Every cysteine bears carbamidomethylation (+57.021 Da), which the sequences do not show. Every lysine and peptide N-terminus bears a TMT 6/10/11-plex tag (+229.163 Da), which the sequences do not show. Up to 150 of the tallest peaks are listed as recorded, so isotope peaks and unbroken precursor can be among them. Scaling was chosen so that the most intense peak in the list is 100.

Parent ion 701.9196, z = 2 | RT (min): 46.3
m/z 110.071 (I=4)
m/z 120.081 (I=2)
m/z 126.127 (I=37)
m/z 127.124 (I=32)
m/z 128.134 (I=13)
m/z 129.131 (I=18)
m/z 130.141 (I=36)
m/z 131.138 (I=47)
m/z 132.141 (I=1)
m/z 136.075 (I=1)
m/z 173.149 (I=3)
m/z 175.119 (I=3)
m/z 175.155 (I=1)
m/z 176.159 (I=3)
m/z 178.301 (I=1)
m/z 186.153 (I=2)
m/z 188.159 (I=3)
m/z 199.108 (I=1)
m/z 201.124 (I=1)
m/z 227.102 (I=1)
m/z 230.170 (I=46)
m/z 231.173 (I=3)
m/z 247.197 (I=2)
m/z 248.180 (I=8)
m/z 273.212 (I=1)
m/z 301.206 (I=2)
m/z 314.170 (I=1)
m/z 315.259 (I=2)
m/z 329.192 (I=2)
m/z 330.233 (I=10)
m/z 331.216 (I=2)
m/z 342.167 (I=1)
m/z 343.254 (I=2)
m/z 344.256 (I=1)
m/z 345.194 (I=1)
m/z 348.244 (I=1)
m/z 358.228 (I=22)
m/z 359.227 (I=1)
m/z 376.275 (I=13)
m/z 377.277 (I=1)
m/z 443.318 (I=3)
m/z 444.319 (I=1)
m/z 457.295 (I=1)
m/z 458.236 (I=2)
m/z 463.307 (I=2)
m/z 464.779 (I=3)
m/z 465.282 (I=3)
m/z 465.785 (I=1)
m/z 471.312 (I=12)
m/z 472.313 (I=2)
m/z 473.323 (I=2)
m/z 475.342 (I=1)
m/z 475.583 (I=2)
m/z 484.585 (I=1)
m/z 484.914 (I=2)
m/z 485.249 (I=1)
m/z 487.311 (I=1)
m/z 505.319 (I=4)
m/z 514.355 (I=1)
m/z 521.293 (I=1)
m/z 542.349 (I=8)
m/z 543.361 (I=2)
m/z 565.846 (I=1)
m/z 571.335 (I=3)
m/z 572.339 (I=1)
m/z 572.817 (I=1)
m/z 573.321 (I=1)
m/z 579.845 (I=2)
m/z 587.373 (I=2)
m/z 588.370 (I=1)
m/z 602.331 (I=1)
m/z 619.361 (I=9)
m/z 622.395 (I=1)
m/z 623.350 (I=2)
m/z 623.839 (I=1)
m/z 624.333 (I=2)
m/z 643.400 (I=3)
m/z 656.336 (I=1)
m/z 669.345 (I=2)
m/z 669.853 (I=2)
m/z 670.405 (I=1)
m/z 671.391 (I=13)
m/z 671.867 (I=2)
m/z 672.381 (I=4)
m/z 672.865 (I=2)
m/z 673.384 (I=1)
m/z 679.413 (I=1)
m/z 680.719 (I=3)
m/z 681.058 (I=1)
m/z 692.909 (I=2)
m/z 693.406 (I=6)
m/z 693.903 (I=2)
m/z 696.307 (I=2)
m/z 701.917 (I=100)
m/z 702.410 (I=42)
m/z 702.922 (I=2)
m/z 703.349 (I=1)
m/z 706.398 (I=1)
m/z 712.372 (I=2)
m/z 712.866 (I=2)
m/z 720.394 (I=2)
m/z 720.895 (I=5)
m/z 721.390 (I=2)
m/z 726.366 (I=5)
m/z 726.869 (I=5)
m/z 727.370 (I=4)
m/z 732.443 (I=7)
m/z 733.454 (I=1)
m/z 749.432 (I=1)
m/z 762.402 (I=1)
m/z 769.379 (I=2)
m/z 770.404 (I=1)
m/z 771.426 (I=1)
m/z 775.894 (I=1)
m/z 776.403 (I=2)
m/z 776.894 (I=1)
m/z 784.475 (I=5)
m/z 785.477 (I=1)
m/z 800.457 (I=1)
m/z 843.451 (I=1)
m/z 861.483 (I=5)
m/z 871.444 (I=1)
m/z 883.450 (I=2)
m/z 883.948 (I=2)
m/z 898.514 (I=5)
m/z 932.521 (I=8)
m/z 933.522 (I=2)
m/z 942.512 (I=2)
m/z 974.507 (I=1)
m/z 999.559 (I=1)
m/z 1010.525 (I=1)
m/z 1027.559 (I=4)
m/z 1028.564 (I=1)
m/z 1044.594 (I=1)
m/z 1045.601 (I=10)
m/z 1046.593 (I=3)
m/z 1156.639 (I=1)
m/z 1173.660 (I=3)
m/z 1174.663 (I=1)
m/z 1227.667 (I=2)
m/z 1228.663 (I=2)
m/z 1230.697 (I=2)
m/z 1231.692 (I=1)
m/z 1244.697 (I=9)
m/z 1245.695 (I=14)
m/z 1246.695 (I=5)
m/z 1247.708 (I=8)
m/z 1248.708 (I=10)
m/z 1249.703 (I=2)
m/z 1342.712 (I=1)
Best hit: QLAELNEK (almost certain, 99%)
Modified residues: only the fixed ones
Formula: C56[13C]8H109N13[15N]2O19
Mass error: +0.9 ppm
Intensity explained: 64%
Backbone bonds with an ion: 7 of 7
Termini: one end was not made by the enzyme
Assigned peaks:
m/z 376.275: y1
m/z 505.319: y2
m/z 619.361: y3
m/z 732.443: y4
m/z 861.483: y5
m/z 932.521: y6
m/z 1045.601: y7
m/z 358.228: b1
m/z 471.312: b2
m/z 542.349: b3
m/z 671.391: b4
m/z 784.475: b5
m/z 898.514: b6
m/z 1027.559: b7
m/z 487.311: y2-H2O
m/z 602.331: y3-NH3
m/z 1010.525: b7-NH3
m/z 330.233: a1
m/z 443.318: a2
m/z 514.355: a3
m/z 643.400: a4
m/z 999.559: a7
m/z 692.909: precursor-H2O++
m/z 693.406: precursor-NH3++
m/z 701.917: precursor++
m/z 314.170: int(LAE)
m/z 230.170: intact tag
m/z 126.127: reporter
m/z 127.124: reporter
m/z 128.134: reporter
m/z 129.131: reporter
m/z 130.141: reporter
m/z 131.138: reporter
m/z 132.141: reporter 13C
m/z 231.173: intact tag 13C
m/z 377.277: y1 13C
m/z 444.319: a2 13C
m/z 472.313: b2 13C
m/z 693.903: precursor-NH3++ 13C
m/z 785.477: b5 13C
m/z 933.522: y6 13C
m/z 1028.564: b7 13C

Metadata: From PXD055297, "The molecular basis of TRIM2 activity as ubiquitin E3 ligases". The study covers Homo sapiens and Mus musculus. Experimental condition: method: TMT isobaric labelling, high pH reversed-phase fractionation, nanoLC-MS/MS DDA; fraction: fraction 11. Enzyme used for proteolysis: trypsin. Ions fragmented via HCD.